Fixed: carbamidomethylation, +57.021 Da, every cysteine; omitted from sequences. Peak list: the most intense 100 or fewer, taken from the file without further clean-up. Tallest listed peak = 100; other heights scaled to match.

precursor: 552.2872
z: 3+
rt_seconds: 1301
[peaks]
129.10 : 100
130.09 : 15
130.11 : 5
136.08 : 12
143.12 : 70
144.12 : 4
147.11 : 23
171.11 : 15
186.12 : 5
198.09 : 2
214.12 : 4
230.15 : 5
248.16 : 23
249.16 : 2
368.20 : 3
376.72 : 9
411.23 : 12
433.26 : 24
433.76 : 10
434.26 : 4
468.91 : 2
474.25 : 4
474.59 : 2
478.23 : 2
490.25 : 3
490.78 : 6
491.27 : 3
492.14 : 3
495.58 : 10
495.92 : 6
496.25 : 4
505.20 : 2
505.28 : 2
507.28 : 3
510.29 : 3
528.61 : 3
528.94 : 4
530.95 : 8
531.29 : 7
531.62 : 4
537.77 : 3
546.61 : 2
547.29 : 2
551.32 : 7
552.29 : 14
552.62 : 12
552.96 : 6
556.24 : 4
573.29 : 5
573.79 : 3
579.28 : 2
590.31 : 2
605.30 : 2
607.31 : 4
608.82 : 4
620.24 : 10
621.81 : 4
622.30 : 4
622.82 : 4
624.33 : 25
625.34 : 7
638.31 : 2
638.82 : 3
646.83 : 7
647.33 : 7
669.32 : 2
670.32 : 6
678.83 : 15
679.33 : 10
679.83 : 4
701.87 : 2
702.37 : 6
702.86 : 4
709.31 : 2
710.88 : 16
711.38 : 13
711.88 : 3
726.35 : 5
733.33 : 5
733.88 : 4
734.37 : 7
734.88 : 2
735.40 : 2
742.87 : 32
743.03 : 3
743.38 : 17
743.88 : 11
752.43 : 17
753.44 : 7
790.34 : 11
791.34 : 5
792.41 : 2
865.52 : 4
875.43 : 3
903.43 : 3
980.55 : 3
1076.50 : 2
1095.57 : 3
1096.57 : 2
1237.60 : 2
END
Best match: AVKNM[Oxidation]DDIKNVYTK (confident)
Chemical formula: C71H119N19O24S
Monoisotopic mass: 1653.8396 Da
Backbone bonds with an ion: 13 of 13
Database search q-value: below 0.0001
Marked peaks:
129.10 y1-H2O
130.09 y1-NH3
130.11 y1-H2O M+1
136.08 immonium Y
143.12 a2
144.12 a2 M+1
147.11 y1
171.11 b2
186.12 NV-CO internal
214.12 NV internal
230.15 y2-H2O
248.16 y2
249.16 y2 M+1
368.20 y6-NH3^2
376.72 y6^2
411.23 y3
433.26 y7^2
433.76 y7^2 M+1
434.26 y7^2 M+2
478.23 NVYT internal
490.78 y8^2
491.27 y8^2 M+1
492.14 NM[Oxidation]DD internal
495.58 y12^3
495.92 y12^3 M+1
496.25 y12^3 M+2
510.29 y4
528.61 y13^3
528.94 y13^3 M+1
546.61 precursor-NH3^3
552.29 precursor^3
552.62 precursor^3 M+1
552.96 precursor^3 M+2
573.29 b10^2
573.79 b10^2 M+1
607.31 y5-NH3
621.81 y10^2
622.30 y10^2 M+1
622.82 b11^2
624.33 y5
625.34 y5 M+1
646.83 y11-CH4SO^2
647.33 y11-CH4SO^2 M+1
670.32 y11-NH3^2
678.83 y11^2
679.33 y11^2 M+1
679.83 y11^2 M+2
710.88 y12-CH4SO^2
711.38 y12-CH4SO^2 M+1
711.88 y12-CH4SO^2 M+2
726.35 b7-CH4SO
733.88 y12-H2O^2
734.37 y12-NH3^2
734.88 y12-NH3^2 M+1
735.40 y6-NH3
742.87 y12^2
743.38 y12^2 M+1
743.88 y12^2 M+2
752.43 y6
753.44 y6 M+1
790.34 b7
791.34 b7 M+1
792.41 y13^2
865.52 y7
875.43 a8
903.43 b8
980.55 y8
1095.57 y9
1096.57 y9 M+1

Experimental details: The material is from Dicentrarchus labrax. The sample: material: blood serum. The peptides result from digestion with trypsin. Spectrometer: Orbitrap Exploris 480.